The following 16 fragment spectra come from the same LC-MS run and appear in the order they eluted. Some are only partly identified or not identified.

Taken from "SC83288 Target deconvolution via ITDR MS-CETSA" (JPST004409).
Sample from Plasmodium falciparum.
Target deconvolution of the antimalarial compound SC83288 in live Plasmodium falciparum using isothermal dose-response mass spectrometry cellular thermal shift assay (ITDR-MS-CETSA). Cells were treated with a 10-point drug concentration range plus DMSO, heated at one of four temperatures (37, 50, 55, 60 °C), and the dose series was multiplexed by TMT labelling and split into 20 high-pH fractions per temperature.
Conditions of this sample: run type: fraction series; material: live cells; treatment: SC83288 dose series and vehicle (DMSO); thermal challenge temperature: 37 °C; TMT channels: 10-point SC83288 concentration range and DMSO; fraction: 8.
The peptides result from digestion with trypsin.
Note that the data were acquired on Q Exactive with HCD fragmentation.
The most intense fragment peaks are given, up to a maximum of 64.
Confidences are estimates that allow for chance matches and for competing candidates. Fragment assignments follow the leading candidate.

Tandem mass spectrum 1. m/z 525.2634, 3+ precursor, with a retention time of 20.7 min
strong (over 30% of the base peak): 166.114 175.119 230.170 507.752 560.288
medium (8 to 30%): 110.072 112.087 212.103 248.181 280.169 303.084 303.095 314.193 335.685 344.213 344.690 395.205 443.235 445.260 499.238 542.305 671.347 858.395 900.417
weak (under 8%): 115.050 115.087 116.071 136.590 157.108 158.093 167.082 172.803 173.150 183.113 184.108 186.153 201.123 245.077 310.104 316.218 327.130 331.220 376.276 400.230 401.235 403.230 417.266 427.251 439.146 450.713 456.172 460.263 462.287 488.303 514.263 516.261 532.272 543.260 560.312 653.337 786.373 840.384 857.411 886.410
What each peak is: 175.119 -> y1 +R | 331.220 -> y2 +R | 166.114 -> y2 2+ | 460.263 -> y3 +E | 280.169 -> y4 2+ +V | 344.690 -> y5 2+ +E | 507.752 -> y8 2+ +PND | 344.213 -> b1 +(+229.16)-N | 445.260 -> b2 +T | 560.288 -> b3 +D | 886.410 -> b6 +PND | 157.108 -> y1-H2O | 158.093 -> y1-NH3 | 314.193 -> y2-NH3 | 443.235 -> y3-NH3 | 542.305 -> y4-NH3 | 671.347 -> y5-NH3 | 335.685 -> y5-H2O 2+ | 786.373 -> y6-NH3 | 900.417 -> y7-NH3 | 450.713 -> y7-NH3 2+ | 499.238 -> y8-NH3 2+ | 427.251 -> b2-H2O | 543.260 -> b3-NH3 | 316.218 -> a1 | 417.266 -> a2 | 184.108 -> internal PN-CO | 212.103 -> internal PN | 245.077 -> internal DE | 327.130 -> internal DPN | 456.172 -> internal PNDE | 514.263 -> internal EVER | 112.087 -> immonium R-NH3 | 230.170 -> whole tag
Potential peptides:
  (+229.16)-NTDPNDEVERR (prob. 0.99)
Calculated monoisotopic mass: 1572.7695 Da | Share of listed intensity explained: 74% | Order taken from the database: P4-D6

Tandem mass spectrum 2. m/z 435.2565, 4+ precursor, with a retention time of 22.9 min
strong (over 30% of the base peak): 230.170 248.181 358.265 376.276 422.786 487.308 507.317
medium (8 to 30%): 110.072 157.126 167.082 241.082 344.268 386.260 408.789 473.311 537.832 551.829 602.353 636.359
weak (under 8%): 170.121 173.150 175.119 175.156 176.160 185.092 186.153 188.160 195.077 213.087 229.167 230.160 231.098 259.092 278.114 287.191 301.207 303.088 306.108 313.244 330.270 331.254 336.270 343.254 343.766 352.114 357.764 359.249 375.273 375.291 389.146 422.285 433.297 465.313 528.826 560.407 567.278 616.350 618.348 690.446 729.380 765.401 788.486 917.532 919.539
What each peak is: 376.276 -> y1 +K(+229.16) | 507.317 -> y2 +M | 636.359 -> y3 +E | 765.401 -> y4 +E | 358.265 -> b1 +(+229.16)-K | 422.786 -> b3 2+ +K(+229.16)E | 487.308 -> b4 2+ +E | 551.829 -> b5 2+ +E | 616.350 -> b6 2+ +E | 359.249 -> y1-NH3 | 618.348 -> y3-H2O | 330.270 -> a1 | 231.098 -> internal EE-CO | 241.082 -> internal EE-H2O | 259.092 -> internal EE | 230.170 -> whole tag
Potential peptides:
  (+229.16)-KK(+229.16)EEEEMK(+229.16) (prob. 0.95)
Calculated monoisotopic mass: 1736.9951 Da | Share of listed intensity explained: 58% | Order taken from the database: K2-E3

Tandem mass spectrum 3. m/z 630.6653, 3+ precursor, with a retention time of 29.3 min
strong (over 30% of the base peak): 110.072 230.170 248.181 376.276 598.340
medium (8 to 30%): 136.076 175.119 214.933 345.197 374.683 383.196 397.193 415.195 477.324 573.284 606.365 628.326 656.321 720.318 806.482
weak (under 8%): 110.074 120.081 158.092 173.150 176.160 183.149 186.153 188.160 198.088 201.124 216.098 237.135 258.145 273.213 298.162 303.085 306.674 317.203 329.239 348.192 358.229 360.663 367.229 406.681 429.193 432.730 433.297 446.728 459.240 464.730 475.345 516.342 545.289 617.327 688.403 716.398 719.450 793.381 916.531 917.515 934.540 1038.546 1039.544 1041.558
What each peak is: 376.276 -> y1 +K(+229.16) | 477.324 -> y2 +T | 606.365 -> y3 +E | 719.450 -> y4 +L | 806.482 -> y5 +S | 934.540 -> y6 +Q | 345.197 -> b1 +(+229.16)-N(+0.98) | 459.240 -> b2 +N | 573.284 -> b3 +N | 720.318 -> b4 +M(+15.99) | 429.193 -> b5 2+ +H | 916.531 -> y6-H2O | 917.515 -> y6-NH3 | 656.321 -> b4-CH4SO | 793.381 -> b5-CH4SO | 317.203 -> a1 | 545.289 -> a3 | 110.072 -> immonium H | 230.170 -> whole tag
Potential peptides:
  (+229.16)-N(+0.98)NNM(+15.99)HVQSLETK(+229.16) (prob. 0.98)
Calculated monoisotopic mass: 1888.9719 Da | Share of listed intensity explained: 54% | Order taken from the database: none

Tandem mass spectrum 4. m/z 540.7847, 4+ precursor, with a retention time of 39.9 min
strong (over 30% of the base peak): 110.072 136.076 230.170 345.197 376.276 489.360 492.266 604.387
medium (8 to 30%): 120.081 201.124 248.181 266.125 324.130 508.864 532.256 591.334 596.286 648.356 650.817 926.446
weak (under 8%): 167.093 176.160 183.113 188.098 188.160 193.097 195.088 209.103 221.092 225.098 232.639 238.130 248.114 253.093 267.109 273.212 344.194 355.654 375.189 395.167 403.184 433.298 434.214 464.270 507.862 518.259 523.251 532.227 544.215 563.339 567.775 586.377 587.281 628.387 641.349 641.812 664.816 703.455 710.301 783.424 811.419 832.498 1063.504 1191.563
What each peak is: 376.276 -> y1 +K(+229.16) | 489.360 -> y2 +L | 604.387 -> y3 +D | 703.455 -> y4 +V | 832.498 -> y5 +E | 345.197 -> b1 +(+229.16)-D | 492.266 -> b2 +F | 591.334 -> b3 +V | 648.356 -> b4 +G | 811.419 -> b5 +Y | 926.446 -> b6 +D | 1063.504 -> b7 +H | 532.256 -> b7 2+ | 567.775 -> b8 2+ +A | 1191.563 -> b9 +G | 596.286 -> b9 2+ | 664.816 -> b10 2+ +H | 586.377 -> y3-H2O | 523.251 -> b7-H2O 2+ | 587.281 -> b9-H2O 2+ | 464.270 -> a2 | 563.339 -> a3 | 783.424 -> a5 | 167.093 -> internal GH-CO | 193.097 -> internal GY-CO | 195.088 -> internal GH | 209.103 -> internal HA | 221.092 -> internal GY | 225.098 -> internal DH-CO | 253.093 -> internal DH | 266.125 -> internal HAG | 267.109 -> internal HE | 324.130 -> internal DHA | 395.167 -> internal AGHE | 403.184 -> internal HAGH | 110.072 -> immonium H | 120.081 -> immonium F | 136.076 -> immonium Y | 230.170 -> whole tag
Potential peptides:
  (+229.16)-DFVGYDHAGHEVDLK(+229.16) (prob. 0.99)
Calculated monoisotopic mass: 2159.1053 Da | Share of listed intensity explained: 82% | Order taken from the database: none

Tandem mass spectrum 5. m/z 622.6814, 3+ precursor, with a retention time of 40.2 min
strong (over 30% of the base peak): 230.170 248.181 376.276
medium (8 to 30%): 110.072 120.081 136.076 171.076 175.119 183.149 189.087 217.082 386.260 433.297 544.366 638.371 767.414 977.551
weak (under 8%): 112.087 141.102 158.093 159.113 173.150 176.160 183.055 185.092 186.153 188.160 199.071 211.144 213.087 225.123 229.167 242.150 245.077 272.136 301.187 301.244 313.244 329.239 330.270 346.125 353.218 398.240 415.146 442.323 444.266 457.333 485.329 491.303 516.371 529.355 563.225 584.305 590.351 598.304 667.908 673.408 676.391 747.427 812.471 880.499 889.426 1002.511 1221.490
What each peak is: 376.276 -> y1 +K(+229.16) | 491.303 -> y2 +D | 638.371 -> y3 +F | 767.414 -> y4 +E | 880.499 -> y5 +I | 977.551 -> y6 +P | 667.908 -> y7 2+ +K(+229.16) | 217.082 -> b2 +TD | 346.125 -> b3 +E | 199.071 -> b2-H2O | 415.146 -> b4-H2O | 189.087 -> a2 | 544.366 -> internal SVK(+229.16) | 673.408 -> internal ESVK(+229.16) | 120.081 -> immonium F | 230.170 -> whole tag
Potential peptides:
  TDESVK(+229.16)PIEFDK(+229.16) (prob. 0.99)
Calculated monoisotopic mass: 1865.0188 Da | Share of listed intensity explained: 48% | Order taken from the database: T1-D2, S4-V5

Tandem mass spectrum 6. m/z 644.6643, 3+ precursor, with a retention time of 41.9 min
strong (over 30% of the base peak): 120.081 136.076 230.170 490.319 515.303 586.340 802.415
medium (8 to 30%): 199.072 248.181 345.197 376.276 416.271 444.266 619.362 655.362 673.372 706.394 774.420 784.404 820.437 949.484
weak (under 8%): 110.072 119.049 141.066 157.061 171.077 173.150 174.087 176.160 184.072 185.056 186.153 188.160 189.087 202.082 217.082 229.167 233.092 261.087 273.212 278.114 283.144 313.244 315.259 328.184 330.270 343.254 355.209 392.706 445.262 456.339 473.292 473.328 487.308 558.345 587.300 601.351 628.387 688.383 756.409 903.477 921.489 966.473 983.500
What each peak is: 376.276 -> y1 +K(+229.16) | 490.319 -> y2 +N | 619.362 -> y3 +E | 706.394 -> y4 +S | 820.437 -> y5 +N | 983.500 -> y6 +Y | 345.197 -> b1 +(+229.16)-D | 444.266 -> b2 +V | 515.303 -> b3 +A | 586.340 -> b4 +A | 673.372 -> b5 +S | 802.415 -> b6 +E | 949.484 -> b7 +F | 473.292 -> y2-NH3 | 601.351 -> y3-H2O | 688.383 -> y4-H2O | 966.473 -> y6-NH3 | 655.362 -> b5-H2O | 784.404 -> b6-H2O | 416.271 -> a2 | 487.308 -> a3 | 558.345 -> a4 | 774.420 -> a6 | 921.489 -> a7 | 174.087 -> internal NS-CO | 184.072 -> internal NS-H2O | 189.087 -> internal SE-CO | 199.072 -> internal SE-H2O | 202.082 -> internal NS | 217.082 -> internal SE | 278.114 -> internal YN | 120.081 -> immonium F | 136.076 -> immonium Y | 230.170 -> whole tag
Potential peptides:
  (+229.16)-DVAASEFYNSENK(+229.16) (prob. 0.99)
Calculated monoisotopic mass: 1930.9678 Da | Share of listed intensity explained: 87% | Order taken from the database: none

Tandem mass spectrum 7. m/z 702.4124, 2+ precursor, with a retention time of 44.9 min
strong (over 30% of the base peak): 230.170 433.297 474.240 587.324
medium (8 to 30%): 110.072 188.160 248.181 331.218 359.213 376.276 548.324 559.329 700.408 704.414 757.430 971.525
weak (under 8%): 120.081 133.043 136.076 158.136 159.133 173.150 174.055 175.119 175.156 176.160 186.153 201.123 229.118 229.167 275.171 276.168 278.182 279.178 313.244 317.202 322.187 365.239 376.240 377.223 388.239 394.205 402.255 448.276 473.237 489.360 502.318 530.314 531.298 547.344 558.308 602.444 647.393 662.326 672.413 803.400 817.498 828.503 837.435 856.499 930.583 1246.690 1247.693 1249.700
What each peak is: 376.276 -> y1 +K(+229.16) | 433.297 -> y2 +G | 548.324 -> y3 +N(+0.98) | 647.393 -> y4 +V | 704.414 -> y5 +G | 817.498 -> y6 +I | 930.583 -> y7 +L | 359.213 -> b1 +(+229.16)-E | 474.240 -> b2 +D | 587.324 -> b3 +L | 700.408 -> b4 +I | 757.430 -> b5 +G | 856.499 -> b6 +V | 971.525 -> b7 +N(+0.98) | 530.314 -> y3-H2O | 531.298 -> y3-NH3 | 331.218 -> a1 | 559.329 -> a3 | 672.413 -> a4 | 828.503 -> a6 | 201.123 -> internal DL-CO | 229.118 -> internal DL | 230.170 -> whole tag
Potential peptides:
  (+229.16)-EDLIGVN(+0.98)GK(+229.16) (prob. 0.99)
Calculated monoisotopic mass: 1402.8073 Da | Share of listed intensity explained: 78% | Order taken from the database: none

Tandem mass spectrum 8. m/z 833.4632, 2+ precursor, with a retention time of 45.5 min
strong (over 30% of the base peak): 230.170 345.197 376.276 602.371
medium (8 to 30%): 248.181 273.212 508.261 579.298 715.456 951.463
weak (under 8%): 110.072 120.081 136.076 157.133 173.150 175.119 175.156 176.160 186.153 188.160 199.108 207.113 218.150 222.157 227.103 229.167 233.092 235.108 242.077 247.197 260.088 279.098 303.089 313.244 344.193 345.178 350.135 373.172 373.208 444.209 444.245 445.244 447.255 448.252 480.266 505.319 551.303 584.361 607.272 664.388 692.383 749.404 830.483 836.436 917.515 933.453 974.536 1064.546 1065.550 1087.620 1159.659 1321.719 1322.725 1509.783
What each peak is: 376.276 -> y1 +K(+229.16) | 505.319 -> y2 +E | 602.371 -> y3 +P | 715.456 -> y4 +I | 830.483 -> y5 +D | 917.515 -> y6 +S | 974.536 -> y7 +G | 1087.620 -> y8 +I | 1321.719 -> y10 +YA | 345.197 -> b1 +(+229.16)-N(+0.98) | 508.261 -> b2 +Y | 579.298 -> b3 +A | 692.383 -> b4 +I | 749.404 -> b5 +G | 836.436 -> b6 +S | 951.463 -> b7 +D | 1064.546 -> b8 +I | 584.361 -> y3-H2O | 933.453 -> b7-H2O | 480.266 -> a2 | 551.303 -> a3 | 664.388 -> a4 | 199.108 -> internal PE-CO | 207.113 -> internal YA-CO | 227.103 -> internal PE | 235.108 -> internal YA | 242.077 -> internal GSD-H2O | 260.088 -> internal GSD | 373.172 -> internal IGSD | 136.076 -> immonium Y | 230.170 -> whole tag | 1322.725 -> y10 M+1
Potential peptides:
  (+229.16)-N(+0.98)YAIGSDIPEK(+229.16) (prob. 0.50)
  (+229.16)-N(+0.98)YALGSDIPEK(+229.16) (prob. 0.50)
These differ only by I and L, which have the same mass.

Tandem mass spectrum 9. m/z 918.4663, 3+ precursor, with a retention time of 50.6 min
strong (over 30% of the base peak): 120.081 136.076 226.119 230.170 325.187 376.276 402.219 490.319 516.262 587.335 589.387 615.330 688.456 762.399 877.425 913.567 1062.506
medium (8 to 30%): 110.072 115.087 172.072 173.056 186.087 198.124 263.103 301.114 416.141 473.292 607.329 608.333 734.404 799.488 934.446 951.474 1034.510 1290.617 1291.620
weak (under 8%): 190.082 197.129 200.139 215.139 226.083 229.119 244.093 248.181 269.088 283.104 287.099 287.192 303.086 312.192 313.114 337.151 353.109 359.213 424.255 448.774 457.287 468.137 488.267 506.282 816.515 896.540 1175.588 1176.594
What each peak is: 376.276 -> y1 +K(+229.16) | 490.319 -> y2 +N | 589.387 -> y3 +V | 688.456 -> y4 +V | 816.515 -> y5 +Q | 913.567 -> y6 +P | 457.287 -> y6 2+ | 1176.594 -> y19 2+ | 287.192 -> b1 +(+229.16)-G | 402.219 -> b2 +D | 516.262 -> b3 +N | 615.330 -> b4 +V | 762.399 -> b5 +F | 877.425 -> b6 +D | 934.446 -> b7 +G | 1062.506 -> b8 +Q | 1175.588 -> b9 +I | 1290.617 -> b10 +N(+0.98) | 473.292 -> y2-NH3 | 799.488 -> y5-NH3 | 896.540 -> y6-NH3 | 448.774 -> y6-NH3 2+ | 488.267 -> a3 | 587.335 -> a4 | 734.404 -> a5 | 1034.510 -> a8 | 172.072 -> internal GN | 173.056 -> internal DG | 186.087 -> internal GQ | 198.124 -> internal PQ-CO | 226.083 -> internal NE-H2O | 226.119 -> internal PQ | 229.119 -> internal IN(+0.98) | 244.093 -> internal NE | 263.103 -> internal FD | 287.099 -> internal N(+0.98)GN | 301.114 -> internal DGQ | 325.187 -> internal PQV | 416.141 -> internal N(+0.98)GNE | 424.255 -> internal PQVV | 120.081 -> immonium F | 136.076 -> immonium Y | 230.170 -> whole tag | 1291.620 -> b10 M+1
Potential peptides:
  (+229.16)-GDNVFDGQIN(+0.98)GNESYPQVVNK(+229.16) (prob. 0.85)
  none of these (prob. 0.15)
Calculated monoisotopic mass: 2752.3710 Da | Share of listed intensity explained: 89% | Order taken from the database: G11-Y15

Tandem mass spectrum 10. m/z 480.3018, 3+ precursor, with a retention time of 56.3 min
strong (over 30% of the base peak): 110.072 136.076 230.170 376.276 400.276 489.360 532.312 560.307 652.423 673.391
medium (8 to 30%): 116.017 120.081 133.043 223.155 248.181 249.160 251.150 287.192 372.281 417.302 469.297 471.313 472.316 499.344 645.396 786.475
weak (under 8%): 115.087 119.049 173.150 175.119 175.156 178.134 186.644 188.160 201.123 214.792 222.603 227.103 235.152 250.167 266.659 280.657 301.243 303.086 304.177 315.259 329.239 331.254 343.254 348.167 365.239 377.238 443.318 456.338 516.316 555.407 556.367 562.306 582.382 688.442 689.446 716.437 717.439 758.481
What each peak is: 376.276 -> y1 +K(+229.16) | 489.360 -> y2 +L | 652.423 -> y3 +Y | 287.192 -> b1 +(+229.16)-G | 400.276 -> b2 +L | 560.307 -> b3 +C(+57.02) | 673.391 -> b4 +L | 786.475 -> b5 +I | 372.281 -> a2 | 532.312 -> a3 | 645.396 -> a4 | 758.481 -> a5 | 133.043 -> immonium C(cam) | 136.076 -> immonium Y | 230.170 -> whole tag
Potential peptides:
  (+229.16)-GLC(+57.02)LIYLK(+229.16) isolated at M+1 (prob. 0.99)
Calculated monoisotopic mass: 1436.8831 Da | Share of listed intensity explained: 62% | Order taken from the database: none

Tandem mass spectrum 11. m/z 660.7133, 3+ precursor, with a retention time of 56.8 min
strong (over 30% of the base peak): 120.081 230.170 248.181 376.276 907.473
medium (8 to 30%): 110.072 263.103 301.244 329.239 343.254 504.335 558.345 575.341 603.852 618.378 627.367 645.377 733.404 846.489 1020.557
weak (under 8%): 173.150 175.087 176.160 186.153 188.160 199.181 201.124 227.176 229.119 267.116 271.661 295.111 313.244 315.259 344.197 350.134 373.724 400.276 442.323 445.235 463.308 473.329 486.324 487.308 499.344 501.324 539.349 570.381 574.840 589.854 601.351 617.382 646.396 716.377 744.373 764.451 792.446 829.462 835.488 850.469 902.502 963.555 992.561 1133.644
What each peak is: 376.276 -> y1 +K(+229.16) | 504.335 -> y2 +Q | 618.378 -> y3 +N | 733.404 -> y4 +D | 846.489 -> y5 +I | 343.254 -> b1 +(+229.16)-I | 400.276 -> b2 +G | 501.324 -> b3 +T | 558.345 -> b4 +G | 645.377 -> b5 +S | 792.446 -> b6 +F | 907.473 -> b7 +D | 1020.557 -> b8 +I | 1133.644 -> b9 +I | 486.324 -> y2-H2O | 487.308 -> y2-NH3 | 601.351 -> y3-NH3 | 716.377 -> y4-NH3 | 829.462 -> y5-NH3 | 627.367 -> b5-H2O | 315.259 -> a1 | 473.329 -> a3 | 617.382 -> a5 | 764.451 -> a6 | 992.561 -> a8 | 199.181 -> internal II-CO | 201.124 -> internal DI-CO | 227.176 -> internal II | 229.119 -> internal DI | 263.103 -> internal FD | 350.134 -> internal SFD | 120.081 -> immonium F | 230.170 -> whole tag
Potential peptides:
  (+229.16)-IGTGSFDIIIDNQK(+229.16) isolated at M+1 (prob. 0.99)
Calculated monoisotopic mass: 1978.1141 Da | Share of listed intensity explained: 70% | Order taken from the database: none

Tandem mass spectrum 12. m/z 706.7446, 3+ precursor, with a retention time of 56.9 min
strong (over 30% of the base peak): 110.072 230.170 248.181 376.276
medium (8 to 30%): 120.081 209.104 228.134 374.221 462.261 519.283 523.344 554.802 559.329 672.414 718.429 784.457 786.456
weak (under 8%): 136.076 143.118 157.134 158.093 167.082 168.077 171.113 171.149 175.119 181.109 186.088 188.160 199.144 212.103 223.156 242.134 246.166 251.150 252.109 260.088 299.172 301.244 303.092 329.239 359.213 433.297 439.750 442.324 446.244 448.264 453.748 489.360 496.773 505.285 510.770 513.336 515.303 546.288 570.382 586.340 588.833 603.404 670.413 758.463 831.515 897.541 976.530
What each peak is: 376.276 -> y1 +K(+229.16) | 523.344 -> y2 +F | 670.413 -> y3 +F | 784.457 -> y4 +N | 897.541 -> y5 +I | 359.213 -> b1 +(+229.16)-E | 446.244 -> b2 +S | 559.329 -> b3 +L | 672.414 -> b4 +L | 786.456 -> b5 +N | 462.261 -> b6 2+ +H | 519.283 -> b7 2+ +N | 554.802 -> b8 2+ +A | 453.748 -> b6-NH3 2+ | 510.770 -> b7-NH3 2+ | 546.288 -> b8-NH3 2+ | 758.463 -> a5 | 158.093 -> internal NA-CO | 186.088 -> internal NA | 228.134 -> internal LN | 252.109 -> internal NH | 299.172 -> internal NAI | 110.072 -> immonium H | 120.081 -> immonium F | 230.170 -> whole tag
Potential peptides:
  (+229.16)-ESLLNHNAIINFFK(+229.16) (prob. 0.99)
Calculated monoisotopic mass: 2117.2039 Da | Share of listed intensity explained: 63% | Order taken from the database: none

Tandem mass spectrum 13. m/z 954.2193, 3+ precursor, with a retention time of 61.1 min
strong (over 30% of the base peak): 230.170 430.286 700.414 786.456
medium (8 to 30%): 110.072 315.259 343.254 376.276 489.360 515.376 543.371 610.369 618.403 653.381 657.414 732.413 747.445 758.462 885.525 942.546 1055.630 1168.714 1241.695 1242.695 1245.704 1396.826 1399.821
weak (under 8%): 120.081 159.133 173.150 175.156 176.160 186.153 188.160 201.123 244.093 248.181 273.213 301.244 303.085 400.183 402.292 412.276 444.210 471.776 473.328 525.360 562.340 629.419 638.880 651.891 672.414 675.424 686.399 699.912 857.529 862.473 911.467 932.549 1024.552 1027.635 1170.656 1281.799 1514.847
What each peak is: 376.276 -> y1 +K(+229.16) | 489.360 -> y2 +L | 618.403 -> y3 +E | 747.445 -> y4 +E | 862.473 -> y5 +D | 610.369 -> y6 2+ +K(+229.16) | 732.413 -> y8 2+ +PM(+15.99) | 343.254 -> b1 +(+229.16)-L | 430.286 -> b2 +S | 543.371 -> b3 +I | 657.414 -> b4 +N | 786.456 -> b5 +E | 885.525 -> b6 +V | 942.546 -> b7 +G | 1055.630 -> b8 +L | 1168.714 -> b9 +L | 1281.799 -> b10 +I | 1396.826 -> b11 +D | 1242.695 -> b18 2+ | 1399.821 -> y8-CH4SO | 700.414 -> y8-CH4SO 2+ | 1514.847 -> y9-CH4SO | 412.276 -> b2-H2O | 525.360 -> b3-H2O | 315.259 -> a1 | 402.292 -> a2 | 515.376 -> a3 | 629.419 -> a4 | 758.462 -> a5 | 857.529 -> a6 | 1027.635 -> a8 | 932.549 -> p-CH4SO 3+ | 201.123 -> internal SI | 244.093 -> internal NE | 400.183 -> internal NEVG | 444.210 -> internal SINE | 230.170 -> whole tag
Potential peptides:
  (+229.16)-LSINEVGLLIDPM(+15.99)K(+229.16)DEELK(+229.16) isolated at M+1 (prob. 0.99)
Calculated monoisotopic mass: 2858.6283 Da | Share of listed intensity explained: 80% | Order taken from the database: P12-M13

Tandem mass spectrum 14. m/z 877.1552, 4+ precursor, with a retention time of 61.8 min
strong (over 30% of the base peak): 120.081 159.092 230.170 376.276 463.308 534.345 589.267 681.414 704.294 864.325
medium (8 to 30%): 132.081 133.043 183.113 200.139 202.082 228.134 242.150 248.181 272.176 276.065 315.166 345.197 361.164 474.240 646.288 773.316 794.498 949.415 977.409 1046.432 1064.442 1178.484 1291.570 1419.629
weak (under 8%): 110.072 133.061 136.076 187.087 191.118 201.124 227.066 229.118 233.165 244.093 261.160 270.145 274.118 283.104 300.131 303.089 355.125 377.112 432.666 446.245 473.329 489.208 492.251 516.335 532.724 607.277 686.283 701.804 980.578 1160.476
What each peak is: 376.276 -> y1 +K(+229.16) | 463.308 -> y2 +S | 534.345 -> y3 +A | 681.414 -> y4 +F | 794.498 -> y5 +I | 980.578 -> y6 +W | 345.197 -> b1 +(+229.16)-D | 474.240 -> b2 +E | 589.267 -> b3 +N(+0.98) | 516.335 -> y3-H2O | 686.283 -> b4-NH3 | 1046.432 -> b7-NH3 | 1160.476 -> b8-NH3 | 446.245 -> a2 | 183.113 -> internal IS-H2O | 200.139 -> internal NL-CO | 201.124 -> internal IS | 202.082 -> internal SN | 228.134 -> internal NL | 229.118 -> internal VE | 233.165 -> internal IF-CO | 242.150 -> internal LQ | 244.093 -> internal DQ | 261.160 -> internal IF | 274.118 -> internal SW | 276.065 -> internal C(+57.02)D | 300.131 -> internal QGN | 315.166 -> internal ISN | 377.112 -> internal C(+57.02)DT | 120.081 -> immonium F | 133.043 -> immonium C(cam) | 159.092 -> immonium W | 230.170 -> whole tag
Potential peptides:
  (+229.16)-DEN(+0.98)NC(+57.02)ISNLQVEDQGNC(+57.02)DTSWIFASK(+229.16) isolated at M+2 (prob. 0.85)
  none of these (prob. 0.15)
Calculated monoisotopic mass: 3502.6023 Da | Share of listed intensity explained: 68% | Order taken from the database: N4-S20

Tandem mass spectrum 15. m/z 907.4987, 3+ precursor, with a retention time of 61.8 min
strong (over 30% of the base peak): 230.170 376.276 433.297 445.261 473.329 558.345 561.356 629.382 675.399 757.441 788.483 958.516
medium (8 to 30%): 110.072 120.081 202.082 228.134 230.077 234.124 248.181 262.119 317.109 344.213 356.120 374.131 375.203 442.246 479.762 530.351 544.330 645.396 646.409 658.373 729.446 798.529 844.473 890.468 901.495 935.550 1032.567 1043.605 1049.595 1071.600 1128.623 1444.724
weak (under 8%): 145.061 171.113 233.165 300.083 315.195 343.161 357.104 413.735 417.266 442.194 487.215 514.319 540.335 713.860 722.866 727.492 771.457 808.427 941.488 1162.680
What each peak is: 376.276 -> y1 +K(+229.16) | 433.297 -> y2 +G | 561.356 -> y3 +Q | 675.399 -> y4 +N | 788.483 -> y5 +L | 935.550 -> y6 +F | 1049.595 -> y7 +N | 1162.680 -> y8 +I | 344.213 -> b1 +(+229.16)-N | 445.261 -> b2 +T | 558.345 -> b3 +L | 629.382 -> b4 +A | 757.441 -> b5 +Q | 844.473 -> b6 +S | 901.495 -> b7 +G | 958.516 -> b8 +G | 1071.600 -> b9 +L | 1128.623 -> b10 +G | 1444.724 -> b13 +SND | 544.330 -> y3-NH3 | 658.373 -> y4-NH3 | 771.457 -> y5-NH3 | 1032.567 -> y7-NH3 | 540.335 -> b3-H2O | 941.488 -> b8-NH3 | 417.266 -> a2 | 530.351 -> a3 | 729.446 -> a5 | 1043.605 -> a9 | 145.061 -> internal SG | 171.113 -> internal GL | 202.082 -> internal SN | 228.134 -> internal IN | 230.077 -> internal ND | 234.124 -> internal NF-CO | 262.119 -> internal NF | 317.109 -> internal SND | 343.161 -> internal NDL | 374.131 -> internal GSND | 375.203 -> internal INF | 120.081 -> immonium F | 230.170 -> whole tag
Potential peptides:
  (+229.16)-NTLAQSGGLGSNDLINFLNQGK(+229.16) isolated at M+1 (prob. 0.99)
Calculated monoisotopic mass: 2718.4706 Da | Share of listed intensity explained: 82% | Order taken from the database: S11-D13

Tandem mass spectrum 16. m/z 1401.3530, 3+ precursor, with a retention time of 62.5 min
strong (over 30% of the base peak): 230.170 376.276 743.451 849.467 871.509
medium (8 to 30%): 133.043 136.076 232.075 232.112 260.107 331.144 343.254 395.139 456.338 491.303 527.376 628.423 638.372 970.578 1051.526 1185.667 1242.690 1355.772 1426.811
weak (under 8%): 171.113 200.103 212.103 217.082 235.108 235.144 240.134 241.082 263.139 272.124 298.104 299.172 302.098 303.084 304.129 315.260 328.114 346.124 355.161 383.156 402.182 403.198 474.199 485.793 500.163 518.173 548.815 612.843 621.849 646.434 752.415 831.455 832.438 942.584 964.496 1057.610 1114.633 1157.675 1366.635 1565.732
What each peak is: 376.276 -> y1 +K(+229.16) | 491.303 -> y2 +D | 638.372 -> y3 +F | 752.415 -> y4 +N | 849.467 -> y5 +P | 964.496 -> y6 +D | 1051.526 -> y7 +S | 1366.635 -> y10 +GEE | 1565.732 -> y12 +AQ | 343.254 -> b1 +(+229.16)-L | 456.338 -> b2 +L | 527.376 -> b3 +A | 628.423 -> b4 +T | 743.451 -> b5 +N(+0.98) | 871.509 -> b6 +Q | 970.578 -> b7 +V | 1057.610 -> b8 +S | 1114.633 -> b9 +G | 1185.667 -> b10 +A | 1242.690 -> b11 +G | 1355.772 -> b12 +L | 1426.811 -> b13 +A | 831.455 -> y5-H2O | 832.438 -> y5-NH3 | 315.260 -> a1 | 942.584 -> a7 | 1157.675 -> a10 | 171.113 -> internal GL | 200.103 -> internal AQ | 212.103 -> internal PN | 217.082 -> internal TN(+0.98) | 232.075 -> internal AC(+57.02) | 232.112 -> internal C(+57.02)V-CO | 235.108 -> internal YA | 235.144 -> internal VY-CO | 260.107 -> internal C(+57.02)V | 263.139 -> internal VY | 272.124 -> internal DGV | 299.172 -> internal VAQ | 302.098 -> internal EDG | 328.114 -> internal SEE-H2O | 331.144 -> internal AC(+57.02)V | 346.124 -> internal SEE | 395.139 -> internal YAC(+57.02) | 402.182 -> internal AC(+57.02)VA | 474.199 -> internal DPNF | 133.043 -> immonium C(cam) | 136.076 -> immonium Y | 230.170 -> whole tag
Potential peptides:
  (+229.16)-LLATN(+0.98)QVSGAGLASEEDGVVYAC(+57.02)VAQGEESDPNFDK(+229.16) isolated at M+2 (prob. 0.90)
Calculated monoisotopic mass: 4199.0258 Da | Share of listed intensity explained: 91% | Order taken from the database: S14-V24, A25-Q26, G27-E29